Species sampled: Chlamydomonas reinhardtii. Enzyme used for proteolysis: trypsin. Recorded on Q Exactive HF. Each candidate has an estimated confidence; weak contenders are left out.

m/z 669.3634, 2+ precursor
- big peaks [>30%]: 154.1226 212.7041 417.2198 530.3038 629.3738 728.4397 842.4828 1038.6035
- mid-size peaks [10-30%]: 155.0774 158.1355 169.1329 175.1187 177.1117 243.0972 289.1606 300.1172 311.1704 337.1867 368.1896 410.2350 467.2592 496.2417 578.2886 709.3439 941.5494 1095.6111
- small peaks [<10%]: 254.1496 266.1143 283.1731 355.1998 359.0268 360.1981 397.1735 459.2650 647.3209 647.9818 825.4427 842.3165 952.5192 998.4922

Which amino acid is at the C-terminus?
Arginine, i.e. R.

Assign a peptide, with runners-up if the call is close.
#1 [+42.0106]-AEGPVNVVLGAGGR, 99%

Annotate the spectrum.
m/z 175.1187: y1
m/z 243.0972: b2
m/z 254.1496: internal-GPV
m/z 289.1606: y3
m/z 300.1172: b3
m/z 311.1704: internal-PVN
m/z 360.1981: y4
m/z 368.1896: internal-GPVN
m/z 397.1735: b4
m/z 417.2198: y5
m/z 496.2417: b5
m/z 530.3038: y6
m/z 629.3738: y7
m/z 709.3439: b7
m/z 728.4397: y8
m/z 842.4828: y9
m/z 941.5494: y10
m/z 1038.6035: y11

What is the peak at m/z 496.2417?
The signal at m/z 496.2417 corresponds to b5, namely the first 5 residues (AEGPV), charge 1+.